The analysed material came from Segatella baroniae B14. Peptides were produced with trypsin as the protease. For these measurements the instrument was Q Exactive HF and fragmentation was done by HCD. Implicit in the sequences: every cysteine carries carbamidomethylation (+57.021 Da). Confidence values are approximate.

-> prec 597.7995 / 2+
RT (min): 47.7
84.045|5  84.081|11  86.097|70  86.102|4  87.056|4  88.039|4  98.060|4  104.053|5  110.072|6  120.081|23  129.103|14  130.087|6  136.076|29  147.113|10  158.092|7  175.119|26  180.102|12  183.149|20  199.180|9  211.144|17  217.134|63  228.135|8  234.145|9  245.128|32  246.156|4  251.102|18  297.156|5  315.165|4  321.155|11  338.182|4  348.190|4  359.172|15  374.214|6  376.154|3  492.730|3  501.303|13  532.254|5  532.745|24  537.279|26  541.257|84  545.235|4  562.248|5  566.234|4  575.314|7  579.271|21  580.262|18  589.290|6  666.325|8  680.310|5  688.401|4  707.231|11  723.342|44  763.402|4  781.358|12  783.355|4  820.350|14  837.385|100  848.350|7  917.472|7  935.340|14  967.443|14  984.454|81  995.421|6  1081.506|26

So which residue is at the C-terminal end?
Arginine, symbol R.

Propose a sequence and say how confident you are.
IPFNGEYQAR
Confidence: very strong, 99%
Also possible: none found

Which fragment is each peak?
y(7): 837.385
y(9)++: 541.257
y(8): 984.454
L/I immonium: 86.097
internal-PF-CO: 217.134
y(6): 723.342
internal-PF: 245.128
Y immonium: 136.076
y(9): 1081.506
y(1): 175.119
y(4): 537.279
y(9)-NH3++: 532.745
F immonium: 120.081
a(2): 183.149
b(2): 211.144
internal-PFN: 359.172
y(5): 666.325
y(1)-NH3: 158.092
y(3): 374.214
precursor-NH3++: 589.290
y(9)-H2O++: 532.254
E-H2O immonium: 84.045
y(2): 246.156
internal-PFNGE: 545.235
N immonium: 87.056
y(8)++: 492.730